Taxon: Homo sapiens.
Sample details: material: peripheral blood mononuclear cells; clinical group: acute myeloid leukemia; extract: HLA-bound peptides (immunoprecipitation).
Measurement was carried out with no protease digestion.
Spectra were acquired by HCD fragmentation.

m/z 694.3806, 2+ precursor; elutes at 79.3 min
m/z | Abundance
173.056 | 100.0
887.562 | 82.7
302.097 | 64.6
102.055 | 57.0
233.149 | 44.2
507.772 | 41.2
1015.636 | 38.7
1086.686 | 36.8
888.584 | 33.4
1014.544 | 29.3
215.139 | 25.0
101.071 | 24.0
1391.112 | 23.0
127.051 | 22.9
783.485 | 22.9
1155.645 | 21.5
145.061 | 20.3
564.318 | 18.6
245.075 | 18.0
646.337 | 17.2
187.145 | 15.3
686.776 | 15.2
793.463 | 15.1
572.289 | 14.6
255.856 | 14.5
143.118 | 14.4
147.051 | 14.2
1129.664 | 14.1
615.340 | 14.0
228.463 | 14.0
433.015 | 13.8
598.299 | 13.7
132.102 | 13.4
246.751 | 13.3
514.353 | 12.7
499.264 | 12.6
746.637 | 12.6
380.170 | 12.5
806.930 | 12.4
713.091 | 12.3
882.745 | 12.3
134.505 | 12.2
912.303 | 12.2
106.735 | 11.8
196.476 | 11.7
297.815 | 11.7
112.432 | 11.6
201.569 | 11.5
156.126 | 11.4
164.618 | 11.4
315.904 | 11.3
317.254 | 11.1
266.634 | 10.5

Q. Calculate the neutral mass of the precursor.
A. 1386.747 Da = 2 × (m/z − 1.00728).

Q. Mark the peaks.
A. y(1) (132.102), y(2) (233.149), y(8) (887.562), b(2) (173.056), b(3) (302.097), y(2)-H2O (215.139), a(2) (145.061), Imm-Q (101.071), Imm-E (102.055)

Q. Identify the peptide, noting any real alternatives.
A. GDEAQSKRGILTL
Confidence: 99%

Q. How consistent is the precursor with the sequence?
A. By calculation the m/z is 694.3806, which means an error of 0.0 ppm.

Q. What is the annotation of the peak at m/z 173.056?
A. The ion b(2) gives the peak at m/z 173.056; it corresponds to the first 2 residues (GD), charge 1+.